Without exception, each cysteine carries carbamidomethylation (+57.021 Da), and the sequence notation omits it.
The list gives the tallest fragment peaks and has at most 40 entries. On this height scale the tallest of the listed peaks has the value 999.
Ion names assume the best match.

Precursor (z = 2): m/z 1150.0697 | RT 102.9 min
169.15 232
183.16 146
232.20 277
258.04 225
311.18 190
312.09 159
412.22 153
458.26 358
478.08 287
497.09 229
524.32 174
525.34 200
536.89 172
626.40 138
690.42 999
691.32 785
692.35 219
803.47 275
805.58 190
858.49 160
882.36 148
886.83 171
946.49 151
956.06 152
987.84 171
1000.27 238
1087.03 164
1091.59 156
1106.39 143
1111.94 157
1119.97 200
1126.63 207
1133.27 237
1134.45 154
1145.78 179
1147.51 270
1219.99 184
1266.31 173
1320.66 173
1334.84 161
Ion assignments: 690.42 [y6+]; 458.26 [b4+]; 232.20 [y2+]; 803.47 [y7+]; 311.18 [b3-H2O+]; 1091.59 [y20-H2O++]; 183.16 [b2-H2O+]; 626.40 [a6+]
Likeliest peptide: VTQEPVDLVVMDVALPDMDGR
ID confidence: strong
Chemical formula: C98H163N25O34S2
Monoisotopic mass: 2298.1236 Da
Precursor error: +0.6 ppm
Matched intensity: 28%
Source protein: DNA-binding response regulator (BK022_18935, A0A1S1P1B5)
Protein positions: 45-65
Species: Methylorubrum extorquens
Measured neutral mass: 2298.125 Da
Residues whose order the peaks leave open: V1-E4, P5-A14, P16-D19, G20-R21

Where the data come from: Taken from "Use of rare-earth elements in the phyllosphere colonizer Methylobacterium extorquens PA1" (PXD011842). Sample: Methylorubrum extorquens PA1. Sample details: strain: PA1; material: bacterial cells. Peptides were generated by digestion with trypsin. Peptides were fragmented with HCD and the spectra were recorded on Orbitrap Fusion. Fragment tolerance: 0.5 m/z.